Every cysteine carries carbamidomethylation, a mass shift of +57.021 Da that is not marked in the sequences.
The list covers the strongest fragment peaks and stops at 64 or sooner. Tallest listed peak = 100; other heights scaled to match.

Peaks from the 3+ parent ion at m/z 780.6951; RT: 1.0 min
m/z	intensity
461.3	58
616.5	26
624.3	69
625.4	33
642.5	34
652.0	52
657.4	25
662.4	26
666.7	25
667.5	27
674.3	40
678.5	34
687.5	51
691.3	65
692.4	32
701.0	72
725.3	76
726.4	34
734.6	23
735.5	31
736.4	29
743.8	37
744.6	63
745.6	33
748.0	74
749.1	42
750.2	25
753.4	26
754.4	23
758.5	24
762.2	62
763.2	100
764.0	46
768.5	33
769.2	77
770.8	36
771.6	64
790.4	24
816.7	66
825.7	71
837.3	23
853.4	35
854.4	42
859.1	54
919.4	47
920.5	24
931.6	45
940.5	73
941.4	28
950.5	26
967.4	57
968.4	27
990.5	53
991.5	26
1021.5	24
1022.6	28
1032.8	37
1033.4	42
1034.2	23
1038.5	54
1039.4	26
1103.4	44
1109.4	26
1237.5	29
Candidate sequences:
- YDANNIYLAAQYSQTYNATR	0.99
Elemental formula: C103H150N28O35
Theoretical neutral mass: 2339.0818 Da
Precursor error: -7.8 ppm
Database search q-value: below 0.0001
Observed mass: 2339.063 Da
Residues whose order the peaks leave open: Y1-I6, N17-A18, T19-R20
Fragment matches: y_4+ (461.3); y_10++ (616.5); y_5+ (624.3); y_5+ isotope (625.4); y_11++ (652.0); y_12++ (687.5); b_6+ (691.3); b_6+ isotope (692.4); b_12++ (701.0); y_6+ (725.3); y_6+ isotope (726.4); y_13++ (743.8); b_13++ (744.6); y_14++ (825.7); b_7-NH3+ (837.3); y_7+ (853.4); b_7+ (854.4); b_15++ (859.1); y_8+ or b_16++ (940.5); b_8-NH3+ (950.5); b_8+ (967.4); b_8+ isotope (968.4); b_9-NH3+ (1021.5); y_18-H2O++ (1022.6); b_18++ (1033.4); b_9+ (1038.5); b_9+ isotope (1039.4); y_9+ (1103.4); b_10+ (1109.4); b_11+ (1237.5)

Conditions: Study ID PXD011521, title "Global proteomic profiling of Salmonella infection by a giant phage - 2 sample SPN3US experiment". The sample was digested using trypsin. Acquisition instrument: LTQ Orbitrap Velos. Expect fragment mass errors of up to 0.5 m/z.